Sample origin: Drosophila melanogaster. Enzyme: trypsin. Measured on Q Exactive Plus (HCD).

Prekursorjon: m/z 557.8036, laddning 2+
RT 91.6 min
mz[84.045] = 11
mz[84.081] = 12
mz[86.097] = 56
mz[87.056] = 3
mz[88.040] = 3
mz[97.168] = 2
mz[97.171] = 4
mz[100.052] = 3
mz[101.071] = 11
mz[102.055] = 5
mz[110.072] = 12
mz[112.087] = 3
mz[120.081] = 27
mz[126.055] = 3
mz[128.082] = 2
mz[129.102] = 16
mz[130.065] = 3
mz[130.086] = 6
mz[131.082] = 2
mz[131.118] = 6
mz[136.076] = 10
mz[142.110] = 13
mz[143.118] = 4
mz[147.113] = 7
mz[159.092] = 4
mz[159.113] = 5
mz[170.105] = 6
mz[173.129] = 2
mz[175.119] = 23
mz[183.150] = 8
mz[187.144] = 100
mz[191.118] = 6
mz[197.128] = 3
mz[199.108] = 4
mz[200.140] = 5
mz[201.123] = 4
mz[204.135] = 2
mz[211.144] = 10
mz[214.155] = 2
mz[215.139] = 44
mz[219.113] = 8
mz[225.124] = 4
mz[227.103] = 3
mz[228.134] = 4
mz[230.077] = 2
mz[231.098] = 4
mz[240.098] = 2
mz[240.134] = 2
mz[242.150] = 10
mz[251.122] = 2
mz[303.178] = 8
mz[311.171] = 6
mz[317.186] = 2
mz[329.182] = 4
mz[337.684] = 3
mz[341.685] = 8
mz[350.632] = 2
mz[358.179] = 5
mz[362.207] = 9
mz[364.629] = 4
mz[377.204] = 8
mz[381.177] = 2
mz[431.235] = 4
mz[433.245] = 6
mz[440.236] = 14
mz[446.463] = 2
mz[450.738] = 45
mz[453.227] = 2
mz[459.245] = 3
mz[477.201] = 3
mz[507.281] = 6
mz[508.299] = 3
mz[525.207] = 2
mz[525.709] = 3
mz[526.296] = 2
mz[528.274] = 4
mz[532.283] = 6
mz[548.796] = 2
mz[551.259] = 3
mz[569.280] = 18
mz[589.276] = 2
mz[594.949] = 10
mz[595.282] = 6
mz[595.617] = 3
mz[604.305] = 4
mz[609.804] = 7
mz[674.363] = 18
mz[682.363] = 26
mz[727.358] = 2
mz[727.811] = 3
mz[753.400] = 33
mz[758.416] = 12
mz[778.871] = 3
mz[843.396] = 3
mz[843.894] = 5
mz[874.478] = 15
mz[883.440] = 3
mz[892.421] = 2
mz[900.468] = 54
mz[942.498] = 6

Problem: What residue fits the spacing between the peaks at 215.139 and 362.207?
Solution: That is a gap of 147.068, so it matches phenylalanine (F) (residue mass 147.068).

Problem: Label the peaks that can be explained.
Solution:
175.119,y1
303.178,y2
440.236,y3
569.280,y4
682.363,y5
341.685,y5++
753.400,y6
377.204,y6++
900.468,y7
450.738,y7++
507.281,y8++
215.139,b2
362.207,b3
433.245,b4
883.440,y7-NH3
197.128,b2-H2O
187.144,a2
548.796,prec-H2O++
191.118,internal FA-CO
219.113,internal FA
84.045,imm(E-H2O)
86.097,imm(L/I)
101.071,imm(Q)
102.055,imm(E)
110.072,imm(H)
112.087,imm(R-NH3)
120.081,imm(F)

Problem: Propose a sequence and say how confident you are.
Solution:
* TLFALEHQR (almost certain)

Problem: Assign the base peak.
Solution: m/z 187.144 is due to a2, that is, the first 2 residues (TL), charge 1+, minus CO.

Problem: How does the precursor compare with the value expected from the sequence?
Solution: Calculated m/z 557.8038 implies an error of -0.4 ppm.

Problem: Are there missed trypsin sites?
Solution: Zero missed sites.